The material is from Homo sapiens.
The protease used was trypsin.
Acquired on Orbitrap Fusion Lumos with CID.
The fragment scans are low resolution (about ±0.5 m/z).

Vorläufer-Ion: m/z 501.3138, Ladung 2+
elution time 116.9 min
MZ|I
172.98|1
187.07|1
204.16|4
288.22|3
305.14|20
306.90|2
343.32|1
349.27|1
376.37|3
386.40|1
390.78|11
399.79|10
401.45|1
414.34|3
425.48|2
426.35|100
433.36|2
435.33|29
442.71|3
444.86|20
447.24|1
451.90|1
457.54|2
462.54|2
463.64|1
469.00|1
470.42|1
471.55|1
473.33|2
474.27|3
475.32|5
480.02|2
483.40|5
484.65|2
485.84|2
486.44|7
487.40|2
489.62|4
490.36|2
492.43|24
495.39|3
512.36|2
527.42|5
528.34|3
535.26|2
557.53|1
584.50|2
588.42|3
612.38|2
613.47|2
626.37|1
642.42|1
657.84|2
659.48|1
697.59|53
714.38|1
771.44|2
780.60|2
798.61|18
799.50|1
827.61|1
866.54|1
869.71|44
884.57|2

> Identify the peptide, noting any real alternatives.
(tmt)-LAIGITAN
Est. probability: 99%
Runners-up: none in contention

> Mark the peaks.
204.16	y2 +AN
305.14	y3 +T
475.32	y5 +GI
588.42	y6 +I
414.34	b2 +(tmt)-LA
527.42	b3 +I
697.59	b5 +GI
798.61	b6 +T
869.71	b7 +A
288.22	y3-NH3
780.60	b6-H2O
492.43	p-H2O^2
799.50	b6 isotope

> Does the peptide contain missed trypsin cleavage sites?
None were missed.